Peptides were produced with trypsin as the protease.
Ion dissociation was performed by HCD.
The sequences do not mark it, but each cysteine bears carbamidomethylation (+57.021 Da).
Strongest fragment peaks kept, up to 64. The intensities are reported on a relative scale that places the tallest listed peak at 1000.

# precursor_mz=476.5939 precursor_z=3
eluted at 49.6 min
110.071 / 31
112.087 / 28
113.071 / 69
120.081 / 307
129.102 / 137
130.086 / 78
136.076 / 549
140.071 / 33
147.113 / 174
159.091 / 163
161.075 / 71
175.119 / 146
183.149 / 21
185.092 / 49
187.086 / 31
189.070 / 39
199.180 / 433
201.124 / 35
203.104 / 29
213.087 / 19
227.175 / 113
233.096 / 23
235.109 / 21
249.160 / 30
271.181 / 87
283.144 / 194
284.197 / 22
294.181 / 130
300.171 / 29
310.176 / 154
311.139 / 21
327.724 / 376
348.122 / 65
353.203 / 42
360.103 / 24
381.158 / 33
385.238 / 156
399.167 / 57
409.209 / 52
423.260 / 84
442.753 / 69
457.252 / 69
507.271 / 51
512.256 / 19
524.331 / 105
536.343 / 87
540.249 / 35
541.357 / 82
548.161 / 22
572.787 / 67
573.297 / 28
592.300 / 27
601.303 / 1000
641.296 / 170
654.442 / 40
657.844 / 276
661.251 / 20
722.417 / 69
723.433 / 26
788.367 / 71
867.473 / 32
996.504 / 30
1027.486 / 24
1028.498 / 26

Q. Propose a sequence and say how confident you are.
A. LLGMEDDIPLRR (99%)

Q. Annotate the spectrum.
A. 175.119 (y1), 541.357 (y4), 271.181 (y4 2+), 654.442 (y5), 327.724 (y5 2+), 385.238 (y6 2+), 442.753 (y7 2+), 507.271 (y8 2+), 572.787 (y9 2+), 601.303 (y10 2+), 657.844 (y11 2+), 227.175 (b2), 284.197 (b3), 524.331 (y4-NH3), 867.473 (y7-NH3), 996.504 (y8-NH3), 592.300 (y10-H2O 2+), 641.296 (b6-H2O), 199.180 (a2), 161.075 (internal GM-CO), 189.070 (internal GM), 360.103 (internal EDD), 112.087 (Imm-R-NH3)

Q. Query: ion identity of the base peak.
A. The ion observed at m/z 601.303 is y10 2+. It represents the last 10 residues (GMEDDIPLRR), charge 2+.

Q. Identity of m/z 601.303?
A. Peak at m/z 601.303, assigned y10 2+: the last 10 residues (GMEDDIPLRR), charge 2+.

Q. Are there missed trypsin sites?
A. Yes: after R11 (1 in all).

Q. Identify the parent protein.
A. Transient receptor potential cation channel subfamily M member 3 (TRPM3, Q9HCF6, Homo sapiens), residues 622 to 633 (other genes whose proteins hold it: 1).